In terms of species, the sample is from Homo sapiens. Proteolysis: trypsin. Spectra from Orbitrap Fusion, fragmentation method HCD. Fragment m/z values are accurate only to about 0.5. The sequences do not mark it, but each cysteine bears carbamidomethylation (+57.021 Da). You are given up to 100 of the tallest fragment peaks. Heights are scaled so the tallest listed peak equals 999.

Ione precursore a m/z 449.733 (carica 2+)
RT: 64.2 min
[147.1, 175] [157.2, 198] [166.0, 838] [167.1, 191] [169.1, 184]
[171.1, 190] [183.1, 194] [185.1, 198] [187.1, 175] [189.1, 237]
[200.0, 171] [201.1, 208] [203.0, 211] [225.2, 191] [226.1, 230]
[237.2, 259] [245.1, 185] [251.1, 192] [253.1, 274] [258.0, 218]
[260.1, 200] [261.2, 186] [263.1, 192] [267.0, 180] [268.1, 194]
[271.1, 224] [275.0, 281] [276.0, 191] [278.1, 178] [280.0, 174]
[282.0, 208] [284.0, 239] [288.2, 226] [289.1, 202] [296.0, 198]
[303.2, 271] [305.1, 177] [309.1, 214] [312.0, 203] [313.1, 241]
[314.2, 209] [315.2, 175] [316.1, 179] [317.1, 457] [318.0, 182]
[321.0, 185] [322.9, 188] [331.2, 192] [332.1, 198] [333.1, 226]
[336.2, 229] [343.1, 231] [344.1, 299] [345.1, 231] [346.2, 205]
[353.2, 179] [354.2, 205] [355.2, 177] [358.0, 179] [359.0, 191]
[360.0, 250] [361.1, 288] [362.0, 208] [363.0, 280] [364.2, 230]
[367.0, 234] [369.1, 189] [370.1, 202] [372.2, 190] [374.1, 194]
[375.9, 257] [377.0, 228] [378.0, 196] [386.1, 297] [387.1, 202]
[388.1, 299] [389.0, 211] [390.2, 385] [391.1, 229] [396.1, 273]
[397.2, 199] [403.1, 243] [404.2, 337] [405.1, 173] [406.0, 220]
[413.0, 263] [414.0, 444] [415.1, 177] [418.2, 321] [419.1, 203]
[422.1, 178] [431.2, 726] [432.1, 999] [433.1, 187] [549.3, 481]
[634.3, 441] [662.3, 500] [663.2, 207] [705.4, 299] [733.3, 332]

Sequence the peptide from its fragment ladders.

The neutral mass calculated from the precursor m/z 449.733 and charge 2+ is 897.451 Da.

b series, N-terminal end first, starting from the mass of a proton (1.007):
b2 271.1: +270.1 = a gap, perhaps N + R
b3 418.2: +147.1 = F
b4 549.3: +131.1 = M
b5 662.3: +113.0 = L/I
b6 733.3: +71.0 = A
From: last b ion; to: whole peptide (MH+ - H2O); difference: 147.1 = F

From these steps alone: (270.1 Da)FMLAF. L = Leu or Ile.

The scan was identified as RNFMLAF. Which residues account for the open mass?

Gap 270.1 -> RN (270.144)
Total: 897.453 Da calculated, 897.451 Da from the precursor.

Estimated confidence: 0.90
Assigned peaks: 166.0: y1; 237.2: y2; 271.1: b2; 418.2: b3; 549.3: b4; 662.3: b5; 733.3: b6; 253.1: b2-18; 390.2: a3; 663.2: b5 M+1